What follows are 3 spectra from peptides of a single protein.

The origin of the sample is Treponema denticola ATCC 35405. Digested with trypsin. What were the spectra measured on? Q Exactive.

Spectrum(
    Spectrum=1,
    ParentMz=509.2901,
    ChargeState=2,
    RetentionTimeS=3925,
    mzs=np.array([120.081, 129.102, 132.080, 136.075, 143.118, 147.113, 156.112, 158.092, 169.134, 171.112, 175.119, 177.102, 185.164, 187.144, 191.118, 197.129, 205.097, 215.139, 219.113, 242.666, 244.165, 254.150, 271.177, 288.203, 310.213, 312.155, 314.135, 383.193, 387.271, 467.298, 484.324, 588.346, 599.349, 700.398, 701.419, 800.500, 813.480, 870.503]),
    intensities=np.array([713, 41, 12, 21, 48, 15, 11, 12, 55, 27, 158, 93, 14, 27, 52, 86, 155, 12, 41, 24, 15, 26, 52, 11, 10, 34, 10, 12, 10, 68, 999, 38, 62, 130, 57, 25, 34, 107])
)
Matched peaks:
  175.119 y_1 +R
  288.203 y_2 +I
  387.271 y_3 +V
  484.324 y_4 +P
  242.666 y_4++
  599.349 y_5 +D
  700.398 y_6 +T
  813.480 y_7 +L
  870.503 y_8 +G
  205.097 b_2 +FG
  158.092 y_1-NH3
  271.177 y_2-NH3
  467.298 y_4-NH3
  177.102 a_2
  143.118 int(GL-CO)
  169.134 int(PV-CO)
  171.112 int(GL)
  187.144 int(LT-CO)
  197.129 int(PV)
  215.139 int(LT)
  310.213 int(PVI)
  312.155 int(DPV)
  314.135 int(TDP)
  120.081 F immonium
Putative peptide: FGLTDPVIR 0.99

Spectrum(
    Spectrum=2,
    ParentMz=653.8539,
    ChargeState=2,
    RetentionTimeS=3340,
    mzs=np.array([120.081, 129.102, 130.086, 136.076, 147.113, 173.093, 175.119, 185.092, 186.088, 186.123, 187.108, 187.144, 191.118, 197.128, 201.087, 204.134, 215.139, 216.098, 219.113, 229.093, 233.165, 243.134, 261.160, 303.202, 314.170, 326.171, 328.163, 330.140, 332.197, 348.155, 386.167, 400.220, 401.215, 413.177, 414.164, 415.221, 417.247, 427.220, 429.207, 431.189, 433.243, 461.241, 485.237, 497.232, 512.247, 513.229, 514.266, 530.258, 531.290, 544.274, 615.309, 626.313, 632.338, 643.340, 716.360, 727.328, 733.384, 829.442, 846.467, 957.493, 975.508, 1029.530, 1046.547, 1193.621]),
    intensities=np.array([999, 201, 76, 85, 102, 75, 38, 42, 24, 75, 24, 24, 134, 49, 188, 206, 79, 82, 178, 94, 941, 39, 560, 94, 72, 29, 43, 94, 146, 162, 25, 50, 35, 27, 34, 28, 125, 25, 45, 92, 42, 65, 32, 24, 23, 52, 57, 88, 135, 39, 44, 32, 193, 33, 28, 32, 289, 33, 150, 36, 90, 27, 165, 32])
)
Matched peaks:
  147.113 y_1 +K
  204.134 y_2 +G
  303.202 y_3 +V
  417.247 y_4 +N
  531.290 y_5 +N
  632.338 y_6 +T
  733.384 y_7 +T
  846.467 y_8 +L
  975.508 y_9 +E
  1046.547 y_10 +A
  1193.621 y_11 +F
  261.160 b_2 +IF
  332.197 b_3 +A
  461.241 b_4 +E
  129.102 y_1-H2O
  130.086 y_1-NH3
  186.123 y_2-H2O
  187.108 y_2-NH3
  400.220 y_4-NH3
  514.266 y_5-NH3
  615.309 y_6-NH3
  716.360 y_7-NH3
  829.442 y_8-NH3
  415.221 y_8-NH3++
  957.493 y_9-H2O
  1029.530 y_10-NH3
  233.165 a_2
  433.243 a_4
  173.093 int(AE-CO)
  187.144 int(LT-CO)
  191.118 int(FA-CO)
  197.128 int(LT-H2O)
  201.087 int(AE)
  215.139 int(LT)
  216.098 int(TN)
  219.113 int(FA)
  229.093 int(NN)
  243.134 int(EL)
  314.170 int(AEL)
  328.163 int(NNV)
  330.140 int(TNN)
  348.155 int(FAE)
  429.207 int(TNNV)
  431.189 int(TTNN)
  120.081 F immonium
Putative peptide: IFAELTTNNVGK 0.99

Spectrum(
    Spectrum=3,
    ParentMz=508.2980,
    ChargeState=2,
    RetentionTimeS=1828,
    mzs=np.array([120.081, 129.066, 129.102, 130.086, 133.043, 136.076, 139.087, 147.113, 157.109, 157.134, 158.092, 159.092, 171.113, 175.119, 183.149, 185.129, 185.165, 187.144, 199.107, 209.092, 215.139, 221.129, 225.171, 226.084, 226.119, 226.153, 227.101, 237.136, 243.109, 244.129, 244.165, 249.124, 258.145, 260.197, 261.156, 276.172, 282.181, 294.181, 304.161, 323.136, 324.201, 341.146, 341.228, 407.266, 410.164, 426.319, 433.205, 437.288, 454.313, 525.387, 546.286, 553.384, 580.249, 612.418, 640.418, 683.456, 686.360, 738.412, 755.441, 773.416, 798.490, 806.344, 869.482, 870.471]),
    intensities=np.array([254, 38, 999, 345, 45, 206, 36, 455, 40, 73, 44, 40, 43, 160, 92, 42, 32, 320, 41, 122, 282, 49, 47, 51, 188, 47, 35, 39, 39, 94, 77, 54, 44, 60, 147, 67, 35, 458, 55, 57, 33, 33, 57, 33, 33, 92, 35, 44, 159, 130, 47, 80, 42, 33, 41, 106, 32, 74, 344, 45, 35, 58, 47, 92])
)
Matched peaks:
  147.113 y_1 +K
  261.156 y_2 +N
  341.228 b_3 +RLA
  454.313 b_4 +I
  553.384 b_5 +V
  640.418 b_6 +S
  755.441 b_7 +D
  869.482 b_8 +N
  129.102 y_1-H2O
  130.086 y_1-NH3
  244.129 y_2-NH3
  324.201 b_3-NH3
  437.288 b_4-NH3
  738.412 b_7-NH3
  426.319 a_4
  525.387 a_5
  612.418 a_6
Putative peptide: RLAIVSDNK 0.99

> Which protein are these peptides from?
Protein translocase subunit SecD (secD, Q73PW4).

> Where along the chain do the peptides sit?
FGLTDPVIR (197-205), IFAELTTNNVGK (339-350), RLAIVSDNK (351-359).

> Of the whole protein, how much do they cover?
Together they cover 30 out of 587 residues (5%).